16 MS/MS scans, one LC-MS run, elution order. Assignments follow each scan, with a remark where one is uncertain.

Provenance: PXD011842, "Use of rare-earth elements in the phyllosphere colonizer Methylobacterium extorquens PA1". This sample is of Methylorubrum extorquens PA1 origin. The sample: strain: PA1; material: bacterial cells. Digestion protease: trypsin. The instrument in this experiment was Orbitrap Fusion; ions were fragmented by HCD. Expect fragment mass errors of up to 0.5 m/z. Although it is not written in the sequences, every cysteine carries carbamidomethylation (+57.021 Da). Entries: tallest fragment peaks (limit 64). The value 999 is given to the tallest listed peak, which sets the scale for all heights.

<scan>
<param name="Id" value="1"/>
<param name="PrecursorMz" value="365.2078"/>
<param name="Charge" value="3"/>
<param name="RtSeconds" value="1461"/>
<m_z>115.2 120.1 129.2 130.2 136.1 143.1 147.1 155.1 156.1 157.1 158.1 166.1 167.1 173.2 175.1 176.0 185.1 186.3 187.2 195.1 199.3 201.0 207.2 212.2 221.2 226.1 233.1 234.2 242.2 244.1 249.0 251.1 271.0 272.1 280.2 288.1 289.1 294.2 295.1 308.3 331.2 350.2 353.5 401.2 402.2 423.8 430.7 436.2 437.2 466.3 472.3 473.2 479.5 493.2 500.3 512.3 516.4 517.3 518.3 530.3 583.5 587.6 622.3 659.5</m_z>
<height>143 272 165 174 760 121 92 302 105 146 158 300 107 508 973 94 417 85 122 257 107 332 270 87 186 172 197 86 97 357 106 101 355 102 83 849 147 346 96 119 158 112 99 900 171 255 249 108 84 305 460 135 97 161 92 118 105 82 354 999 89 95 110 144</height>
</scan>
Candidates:
#1 GHVAAGEALIR | 99%
Modifications: none
Measured neutral mass: 1092.602 Da
Ion assignments: 157.1 y1-H2O, 175.1 y1, 195.1 b2, 288.1 y2, 294.2 b3, 401.2 y3 or y8^2, 436.2 b5, 472.3 y4, 473.2 y4 isotope, 493.2 b6, 622.3 b7

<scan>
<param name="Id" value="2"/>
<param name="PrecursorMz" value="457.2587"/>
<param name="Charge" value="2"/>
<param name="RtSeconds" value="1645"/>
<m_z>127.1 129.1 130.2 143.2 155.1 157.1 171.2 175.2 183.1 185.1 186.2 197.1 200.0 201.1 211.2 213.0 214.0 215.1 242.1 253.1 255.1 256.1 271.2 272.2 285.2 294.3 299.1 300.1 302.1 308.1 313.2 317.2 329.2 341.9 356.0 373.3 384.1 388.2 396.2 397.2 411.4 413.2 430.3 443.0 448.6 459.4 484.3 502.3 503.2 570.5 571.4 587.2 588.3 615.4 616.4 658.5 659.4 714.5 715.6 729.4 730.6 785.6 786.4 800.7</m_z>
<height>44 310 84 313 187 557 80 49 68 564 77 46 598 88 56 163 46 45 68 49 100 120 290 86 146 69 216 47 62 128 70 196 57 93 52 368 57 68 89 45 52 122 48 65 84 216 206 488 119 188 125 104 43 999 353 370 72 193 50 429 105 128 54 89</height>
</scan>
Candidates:
#1 GAAVIETPR | 99%
Modifications: none
Measured neutral mass: 912.503 Da
Ion assignments: 129.1 b2, 157.1 y1-H2O, 175.2 y1, 183.1 b3-NH3, 200.0 b3, 271.2 a4, 272.2 y2, 308.1 y5^2, 373.3 y3, 448.6 p-H2O^2, 484.3 y4-H2O, 502.3 y4, 503.2 y4 isotope, 615.4 y5, 616.4 y5 isotope, 714.5 y6, 715.6 y6 isotope, 785.6 y7, 786.4 y7 isotope

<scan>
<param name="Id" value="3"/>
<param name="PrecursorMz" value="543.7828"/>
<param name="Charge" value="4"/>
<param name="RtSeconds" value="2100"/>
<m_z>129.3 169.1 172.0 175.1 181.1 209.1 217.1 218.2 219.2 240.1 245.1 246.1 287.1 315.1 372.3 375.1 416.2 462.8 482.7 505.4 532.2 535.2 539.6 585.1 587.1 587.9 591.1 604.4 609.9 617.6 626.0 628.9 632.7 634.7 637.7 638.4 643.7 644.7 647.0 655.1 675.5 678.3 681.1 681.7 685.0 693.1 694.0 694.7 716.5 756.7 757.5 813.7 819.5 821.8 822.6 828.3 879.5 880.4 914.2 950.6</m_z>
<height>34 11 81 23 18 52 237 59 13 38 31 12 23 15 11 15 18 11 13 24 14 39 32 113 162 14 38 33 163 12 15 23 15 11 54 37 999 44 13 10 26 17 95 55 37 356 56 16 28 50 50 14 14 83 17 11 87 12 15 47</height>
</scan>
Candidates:
#1 MITGQEKPDGGRIEVGETVR | 99%
Modifications: none
Measured neutral mass: 2171.102 Da
Ion assignments: 175.1 y1, 217.1 a2, 245.1 b2, 587.1 y11^2, 609.9 y17^3, 643.7 y18^3, 681.1 y19^3, 693.1 y13^2, 821.8 y15^2

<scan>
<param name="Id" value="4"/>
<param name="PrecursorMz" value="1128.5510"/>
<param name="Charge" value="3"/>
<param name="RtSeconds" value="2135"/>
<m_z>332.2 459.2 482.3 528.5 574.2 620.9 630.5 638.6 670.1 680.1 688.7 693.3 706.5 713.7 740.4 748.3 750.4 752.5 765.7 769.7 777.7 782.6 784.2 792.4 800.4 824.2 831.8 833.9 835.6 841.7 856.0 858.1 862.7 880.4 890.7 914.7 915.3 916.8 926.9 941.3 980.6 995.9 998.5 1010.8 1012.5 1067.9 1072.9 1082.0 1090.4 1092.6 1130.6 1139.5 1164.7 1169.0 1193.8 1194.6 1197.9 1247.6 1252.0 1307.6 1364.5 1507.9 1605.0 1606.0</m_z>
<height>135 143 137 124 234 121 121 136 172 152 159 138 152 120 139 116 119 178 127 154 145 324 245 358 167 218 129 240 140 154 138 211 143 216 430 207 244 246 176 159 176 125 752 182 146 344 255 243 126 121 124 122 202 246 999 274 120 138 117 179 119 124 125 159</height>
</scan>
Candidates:
#1 SRQQSQPADPGAVDKVDPNTAEPNAGQPGAAPGR | 60%
Measured neutral mass: 3382.631 Da
Ion assignments: 482.3 b4-H2O, 528.5 y6, 792.4 y9-H2O, 890.7 b17^2 or y28^3, 995.9 b19^2 or b30^3, 998.5 b9, 1082.0 b21^2, 1092.6 y12, 1193.8 y25^2, 1252.0 b24^2, 1507.9 y16

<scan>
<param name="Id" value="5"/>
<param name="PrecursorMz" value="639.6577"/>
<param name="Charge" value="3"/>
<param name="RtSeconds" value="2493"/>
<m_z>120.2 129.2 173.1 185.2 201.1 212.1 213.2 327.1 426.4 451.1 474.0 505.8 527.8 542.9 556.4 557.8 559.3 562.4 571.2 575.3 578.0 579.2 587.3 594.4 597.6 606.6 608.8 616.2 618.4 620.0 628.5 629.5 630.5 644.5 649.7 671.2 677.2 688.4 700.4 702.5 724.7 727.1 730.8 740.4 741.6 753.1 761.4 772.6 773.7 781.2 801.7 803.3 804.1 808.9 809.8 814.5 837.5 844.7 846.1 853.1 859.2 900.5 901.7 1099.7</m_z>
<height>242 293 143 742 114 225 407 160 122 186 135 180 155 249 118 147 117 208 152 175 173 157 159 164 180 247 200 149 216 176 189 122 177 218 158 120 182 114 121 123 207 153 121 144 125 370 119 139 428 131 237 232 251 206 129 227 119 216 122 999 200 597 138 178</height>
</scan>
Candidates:
#1 VIVTGCMGAQPEEIREK | 99%
Modifications: only the fixed ones
Measured neutral mass: 1915.951 Da
Ion assignments: 185.2 a2, 213.2 b2, 557.8 b11^2, 630.5 b6, 644.5 y11^2, 724.7 y12^2, 753.1 y13^2, 761.4 b7, 803.3 y6 or y14^2, 853.1 y15^2, 900.5 y7, 1099.7 y9

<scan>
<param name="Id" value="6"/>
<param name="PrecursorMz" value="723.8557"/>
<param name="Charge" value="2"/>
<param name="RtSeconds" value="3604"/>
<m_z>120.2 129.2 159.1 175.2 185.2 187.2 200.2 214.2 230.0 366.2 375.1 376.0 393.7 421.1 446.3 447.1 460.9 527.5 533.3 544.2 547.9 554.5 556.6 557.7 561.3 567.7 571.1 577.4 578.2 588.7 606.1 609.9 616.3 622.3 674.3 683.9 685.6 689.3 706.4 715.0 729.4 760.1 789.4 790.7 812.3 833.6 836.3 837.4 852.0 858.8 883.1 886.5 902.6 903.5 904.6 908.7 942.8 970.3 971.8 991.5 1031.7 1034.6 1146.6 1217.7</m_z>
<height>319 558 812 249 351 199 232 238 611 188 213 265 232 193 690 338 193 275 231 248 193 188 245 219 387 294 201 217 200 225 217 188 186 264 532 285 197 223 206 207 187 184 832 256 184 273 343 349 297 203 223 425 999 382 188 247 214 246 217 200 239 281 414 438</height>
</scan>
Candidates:
#1 TGAADELDLDGTIR | 99%
Modifications: none
Measured neutral mass: 1445.697 Da
Ion assignments: 159.1 b2, 175.2 y1, 230.0 b3, 446.3 y4, 561.3 y5, 674.3 y6, 715.0 p-H2O^2, 789.4 y7, 886.5 b9, 902.6 y8, 903.5 y8 isotope, 1031.7 y9, 1146.6 y10, 1217.7 y11

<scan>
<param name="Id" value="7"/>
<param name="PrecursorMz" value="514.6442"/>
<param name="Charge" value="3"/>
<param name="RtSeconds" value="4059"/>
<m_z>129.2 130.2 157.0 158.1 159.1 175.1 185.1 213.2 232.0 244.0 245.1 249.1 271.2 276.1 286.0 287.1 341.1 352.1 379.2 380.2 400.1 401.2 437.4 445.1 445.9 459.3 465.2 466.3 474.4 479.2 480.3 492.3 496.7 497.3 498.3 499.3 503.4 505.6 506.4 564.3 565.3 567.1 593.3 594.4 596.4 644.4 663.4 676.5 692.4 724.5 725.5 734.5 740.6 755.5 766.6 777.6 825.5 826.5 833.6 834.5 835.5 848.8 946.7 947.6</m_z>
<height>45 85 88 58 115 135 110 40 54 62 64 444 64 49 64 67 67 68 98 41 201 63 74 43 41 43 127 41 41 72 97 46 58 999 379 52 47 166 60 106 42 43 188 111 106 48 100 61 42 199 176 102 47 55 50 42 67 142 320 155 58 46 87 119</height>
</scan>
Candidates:
#1 VDHIVVLGLVPPGAR | 99%
Modifications: none
Measured neutral mass: 1540.911 Da
Ion assignments: 175.1 y1, 249.1 y5^2, 400.1 y4, 401.2 y4 isotope, 465.2 b4, 466.3 b4 isotope, 480.3 y5-NH3, 497.3 y5, 498.3 y5 isotope, 564.3 b5, 565.3 b5 isotope, 596.4 y6, 663.4 b6, 692.4 y7-NH3, 766.6 y8, 833.6 b8, 834.5 b8 isotope, 946.7 b9

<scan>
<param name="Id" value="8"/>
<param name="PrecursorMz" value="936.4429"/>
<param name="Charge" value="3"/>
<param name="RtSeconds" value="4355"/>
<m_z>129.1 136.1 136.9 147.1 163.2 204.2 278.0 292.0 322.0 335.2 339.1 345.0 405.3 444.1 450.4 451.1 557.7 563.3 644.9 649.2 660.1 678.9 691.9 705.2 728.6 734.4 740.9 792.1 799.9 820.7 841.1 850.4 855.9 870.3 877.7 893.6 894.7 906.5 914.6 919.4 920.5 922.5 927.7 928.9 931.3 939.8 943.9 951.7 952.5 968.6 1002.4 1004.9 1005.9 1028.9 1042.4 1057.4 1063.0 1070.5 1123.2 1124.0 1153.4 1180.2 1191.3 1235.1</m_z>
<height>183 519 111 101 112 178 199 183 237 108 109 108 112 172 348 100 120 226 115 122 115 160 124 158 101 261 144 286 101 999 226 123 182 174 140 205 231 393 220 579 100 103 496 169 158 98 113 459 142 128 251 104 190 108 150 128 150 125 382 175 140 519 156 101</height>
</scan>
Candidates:
#1 TGYQIDEVYVGPVNQSHWGQDVMGK | 99%
Modifications: none
Measured neutral mass: 2806.307 Da
Ion assignments: 129.1 y1-H2O, 136.1 immonium Y, 147.1 y1, 204.2 y2, 322.0 b3, 335.2 y3, 450.4 b4, 563.3 b5, 734.4 y7, 792.1 y14^2, 820.7 y15^2, 870.3 y16^2, 906.5 b8, 951.7 y17^2, 1057.4 y9, 1123.2 y20^2

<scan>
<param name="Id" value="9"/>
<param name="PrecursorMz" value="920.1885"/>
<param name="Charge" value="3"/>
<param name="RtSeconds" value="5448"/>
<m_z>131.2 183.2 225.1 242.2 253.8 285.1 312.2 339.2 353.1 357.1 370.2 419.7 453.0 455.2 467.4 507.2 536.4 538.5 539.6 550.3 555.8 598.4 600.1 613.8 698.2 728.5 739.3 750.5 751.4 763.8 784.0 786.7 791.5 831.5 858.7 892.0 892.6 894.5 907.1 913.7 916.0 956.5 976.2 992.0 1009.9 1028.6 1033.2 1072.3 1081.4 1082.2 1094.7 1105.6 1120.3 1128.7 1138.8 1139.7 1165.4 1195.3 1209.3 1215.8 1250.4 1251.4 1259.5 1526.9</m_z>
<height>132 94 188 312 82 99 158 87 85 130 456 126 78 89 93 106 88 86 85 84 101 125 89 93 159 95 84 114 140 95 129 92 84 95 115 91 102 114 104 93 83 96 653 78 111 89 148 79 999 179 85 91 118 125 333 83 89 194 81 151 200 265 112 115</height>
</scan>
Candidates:
#1 LQQLDPLPAGAKPTISPISPIGEIFR | 90%
Modifications: none
Measured neutral mass: 2757.544 Da
Ion assignments: 225.1 b2-NH3, 242.2 b2, 353.1 b3-NH3, 370.2 b3, 453.0 b8^2, 598.4 b5, 791.5 b7-NH3, 831.5 y7, 892.0 y17^2, 976.2 y19^2, 1072.3 y21-H2O^2, 1081.4 y21^2, 1128.7 y10, 1138.8 y22^2, 1195.3 y23^2, 1215.8 y11, 1259.5 y24^2, 1526.9 y14

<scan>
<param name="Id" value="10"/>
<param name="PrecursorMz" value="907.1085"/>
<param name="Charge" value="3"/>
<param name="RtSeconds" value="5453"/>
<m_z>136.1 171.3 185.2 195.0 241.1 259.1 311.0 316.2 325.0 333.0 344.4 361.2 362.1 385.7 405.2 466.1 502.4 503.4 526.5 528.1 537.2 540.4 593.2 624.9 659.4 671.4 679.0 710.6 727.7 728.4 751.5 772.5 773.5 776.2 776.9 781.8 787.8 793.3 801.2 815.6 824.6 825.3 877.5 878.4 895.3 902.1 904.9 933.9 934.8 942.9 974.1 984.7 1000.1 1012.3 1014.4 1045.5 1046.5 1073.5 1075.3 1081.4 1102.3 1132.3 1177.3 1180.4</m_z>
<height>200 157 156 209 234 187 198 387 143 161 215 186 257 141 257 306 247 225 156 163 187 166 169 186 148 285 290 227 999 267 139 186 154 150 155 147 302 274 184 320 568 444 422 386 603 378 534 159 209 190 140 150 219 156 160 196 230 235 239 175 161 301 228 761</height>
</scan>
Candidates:
#1 SDGTPTYMLAVVVDDHDMGVTQVIR | 60%
Measured neutral mass: 2718.304 Da
Ion assignments: 136.1 immonium Y, 361.2 b4, 772.5 y7, 877.5 y16^2, 933.9 y17^2, 1081.4 y19^2, 1180.4 y21^2

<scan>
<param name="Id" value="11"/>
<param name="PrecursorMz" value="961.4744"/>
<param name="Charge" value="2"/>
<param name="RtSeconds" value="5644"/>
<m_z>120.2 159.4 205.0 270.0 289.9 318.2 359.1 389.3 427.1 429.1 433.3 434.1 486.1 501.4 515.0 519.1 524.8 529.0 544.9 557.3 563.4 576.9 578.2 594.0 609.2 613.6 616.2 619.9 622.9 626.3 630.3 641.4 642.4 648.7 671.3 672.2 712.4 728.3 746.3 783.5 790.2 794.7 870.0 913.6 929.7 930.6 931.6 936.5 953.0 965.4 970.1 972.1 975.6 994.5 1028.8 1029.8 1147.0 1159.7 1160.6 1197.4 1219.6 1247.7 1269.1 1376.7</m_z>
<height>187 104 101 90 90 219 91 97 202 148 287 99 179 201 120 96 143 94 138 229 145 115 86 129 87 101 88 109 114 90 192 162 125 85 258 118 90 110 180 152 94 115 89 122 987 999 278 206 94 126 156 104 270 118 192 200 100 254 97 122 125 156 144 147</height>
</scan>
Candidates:
#1 FGLDGGESMVPAMEQIIK | 90%
Modifications: none
Measured neutral mass: 1920.934 Da
Ion assignments: 205.0 b2, 318.2 b3, 433.3 b4, 434.1 b4 isotope, 501.4 y4, 515.0 y9^2, 630.3 y5, 929.7 y8, 1028.8 y9, 1159.7 y10, 1160.6 y10 isotope

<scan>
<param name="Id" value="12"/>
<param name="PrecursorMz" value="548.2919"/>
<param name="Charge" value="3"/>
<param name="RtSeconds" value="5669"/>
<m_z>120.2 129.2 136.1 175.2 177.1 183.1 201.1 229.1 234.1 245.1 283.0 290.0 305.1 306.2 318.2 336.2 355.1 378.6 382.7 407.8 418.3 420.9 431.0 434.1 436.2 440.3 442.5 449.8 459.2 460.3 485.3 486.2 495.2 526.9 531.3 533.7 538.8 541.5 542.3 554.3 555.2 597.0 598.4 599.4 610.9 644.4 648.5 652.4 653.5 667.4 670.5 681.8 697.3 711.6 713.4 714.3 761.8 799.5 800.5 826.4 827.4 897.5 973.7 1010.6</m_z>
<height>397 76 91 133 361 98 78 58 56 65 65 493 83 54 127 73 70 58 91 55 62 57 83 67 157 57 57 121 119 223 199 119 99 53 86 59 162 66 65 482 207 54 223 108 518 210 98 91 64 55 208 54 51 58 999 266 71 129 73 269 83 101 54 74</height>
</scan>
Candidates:
#1 QTAVGVNFIDIYFR | 90%
Modifications: none
Measured neutral mass: 1641.854 Da
Ion assignments: 120.2 immonium F, 136.1 immonium Y, 175.2 y1, 440.3 b5-NH3, 485.3 y3, 598.4 y4, 599.4 y4 isotope, 652.4 b7-H2O or b12-H2O^2, 670.5 b7, 713.4 y5, 714.3 y5 isotope, 826.4 y6, 827.4 y6 isotope, 973.7 y7

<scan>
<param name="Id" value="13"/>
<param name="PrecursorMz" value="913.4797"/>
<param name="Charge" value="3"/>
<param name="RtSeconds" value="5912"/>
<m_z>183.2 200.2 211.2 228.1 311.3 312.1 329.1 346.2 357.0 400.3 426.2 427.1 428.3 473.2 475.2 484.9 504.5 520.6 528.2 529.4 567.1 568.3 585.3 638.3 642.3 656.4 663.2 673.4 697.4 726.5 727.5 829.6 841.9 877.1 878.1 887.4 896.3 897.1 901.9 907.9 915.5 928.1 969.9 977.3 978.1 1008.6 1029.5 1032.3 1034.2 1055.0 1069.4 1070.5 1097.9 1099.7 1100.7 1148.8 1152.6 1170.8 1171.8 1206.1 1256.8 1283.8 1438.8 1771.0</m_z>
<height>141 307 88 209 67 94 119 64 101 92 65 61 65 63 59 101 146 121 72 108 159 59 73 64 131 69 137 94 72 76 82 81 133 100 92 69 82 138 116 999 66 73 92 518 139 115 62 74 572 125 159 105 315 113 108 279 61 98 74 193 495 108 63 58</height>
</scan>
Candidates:
#1 QVTDTGAIEAAVDAIIAANPDKVEQAK | 99%
Modifications: none
Measured neutral mass: 2737.417 Da
Ion assignments: 200.2 a2 or y2-H2O, 211.2 b2-NH3, 228.1 b2, 311.3 b3-H2O, 312.1 b3-NH3, 329.1 b3, 346.2 y3, 426.2 b4-H2O, 475.2 y4, 528.2 b5-NH3, 529.4 b11^2, 642.3 y12^2, 656.4 b7-NH3, 673.4 b7, 841.9 y16^2, 877.1 y17^2, 887.4 a9, 907.9 p-H2O^3, 915.5 b9, 977.3 y19^2, 1029.5 a11, 1069.4 y21^2, 1097.9 y22^2, 1099.7 y10, 1152.6 y11-H2O, 1170.8 y11, 1171.8 y11 isotope, 1206.1 y24^2, 1283.8 y12, 1438.8 b15-NH3

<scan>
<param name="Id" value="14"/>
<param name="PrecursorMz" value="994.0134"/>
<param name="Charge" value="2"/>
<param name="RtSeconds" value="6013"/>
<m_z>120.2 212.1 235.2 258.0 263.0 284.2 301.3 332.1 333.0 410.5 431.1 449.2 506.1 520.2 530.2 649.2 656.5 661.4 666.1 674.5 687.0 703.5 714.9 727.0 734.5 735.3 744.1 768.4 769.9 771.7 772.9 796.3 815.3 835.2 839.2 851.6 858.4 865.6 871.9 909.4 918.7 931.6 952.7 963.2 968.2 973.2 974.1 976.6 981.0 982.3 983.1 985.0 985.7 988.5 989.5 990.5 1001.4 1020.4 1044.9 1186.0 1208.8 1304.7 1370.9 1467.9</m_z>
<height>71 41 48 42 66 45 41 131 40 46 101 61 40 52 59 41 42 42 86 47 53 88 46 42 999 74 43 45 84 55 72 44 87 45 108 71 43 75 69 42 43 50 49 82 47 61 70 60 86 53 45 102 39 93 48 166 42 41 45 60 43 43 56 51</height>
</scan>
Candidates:
#1 DFSVAPPAGTLLDGLETAGR | 90%
Modifications: none
Measured neutral mass: 1986.012 Da
Ion assignments: 120.2 immonium F, 235.2 a2, 263.0 b2, 332.1 b3-H2O, 431.1 b4-H2O, 449.2 b4, 520.2 b5, 703.5 y7, 734.5 y15^2, 769.9 y16^2, 931.6 y9, 985.0 p-H2O^2, 1370.9 y14, 1467.9 y15

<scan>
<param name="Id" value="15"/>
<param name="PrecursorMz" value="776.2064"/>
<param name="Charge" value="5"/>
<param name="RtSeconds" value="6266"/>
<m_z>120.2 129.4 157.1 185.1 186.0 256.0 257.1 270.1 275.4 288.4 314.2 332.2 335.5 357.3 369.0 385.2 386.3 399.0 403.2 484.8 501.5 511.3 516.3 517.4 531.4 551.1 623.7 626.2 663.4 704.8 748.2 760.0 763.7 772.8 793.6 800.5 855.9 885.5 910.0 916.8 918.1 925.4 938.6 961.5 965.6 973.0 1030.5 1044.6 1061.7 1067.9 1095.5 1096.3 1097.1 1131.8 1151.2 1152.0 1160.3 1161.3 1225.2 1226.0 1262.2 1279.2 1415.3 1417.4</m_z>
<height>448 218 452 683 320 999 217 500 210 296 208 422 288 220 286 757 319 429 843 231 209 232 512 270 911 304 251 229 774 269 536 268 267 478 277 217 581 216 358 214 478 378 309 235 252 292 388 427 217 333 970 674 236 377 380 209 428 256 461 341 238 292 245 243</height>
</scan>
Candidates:
#1 IAALEGGTAALAVASGHAAEFLTLHALMQPGDEFIAANK | 90%
Modifications: none
Measured neutral mass: 3875.996 Da
Ion assignments: 120.2 immonium F, 157.1 a2, 185.1 b2, 256.0 b3, 314.2 y3-H2O, 332.2 y3, 357.3 b8^2, 369.0 b4, 385.2 y4-H2O, 403.2 y4, 484.8 b11^2, 516.3 y5, 531.4 y10^2, 663.4 y6, 1061.7 y10, 1279.2 b27^2

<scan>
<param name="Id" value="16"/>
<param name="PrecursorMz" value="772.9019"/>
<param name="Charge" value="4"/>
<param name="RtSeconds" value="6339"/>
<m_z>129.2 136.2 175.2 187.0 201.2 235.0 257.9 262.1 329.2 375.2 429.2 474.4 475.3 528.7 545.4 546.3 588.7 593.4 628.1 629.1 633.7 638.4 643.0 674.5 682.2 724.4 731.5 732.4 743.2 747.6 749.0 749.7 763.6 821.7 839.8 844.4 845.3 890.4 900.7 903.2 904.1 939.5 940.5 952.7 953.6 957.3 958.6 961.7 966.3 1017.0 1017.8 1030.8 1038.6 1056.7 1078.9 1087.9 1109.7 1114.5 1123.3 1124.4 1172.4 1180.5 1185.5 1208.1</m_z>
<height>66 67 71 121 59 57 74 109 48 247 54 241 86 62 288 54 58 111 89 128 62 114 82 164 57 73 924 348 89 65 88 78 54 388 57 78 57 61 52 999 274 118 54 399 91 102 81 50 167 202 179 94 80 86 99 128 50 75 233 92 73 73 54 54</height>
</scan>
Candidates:
#1 EGELKVGDEVEVYVDRIENALGEAVISR | 99%
Modifications: none
Measured neutral mass: 3087.578 Da
Ion assignments: 136.2 immonium Y, 175.2 y1, 187.0 b2, 262.1 y2, 375.2 y3, 429.2 b4, 474.4 y4, 475.3 y4 isotope, 528.7 b10^2, 545.4 y5, 546.3 y5 isotope, 593.4 b11^2, 638.4 b6-H2O, 643.0 b12^2, 674.5 y6, 724.4 b13^2, 731.5 y7, 732.4 y7 isotope, 821.7 y15^2, 844.4 y8, 903.2 y16^2, 939.5 b9-H2O, 940.5 b9-H2O isotope, 952.7 y17^2, 957.3 b9 or b17-H2O^2, 966.3 b17^2, 1017.0 y18^2, 1030.8 b18^2, 1038.6 b10-H2O, 1056.7 b10, 1087.9 b19^2, 1123.3 b20^2, 1185.5 b11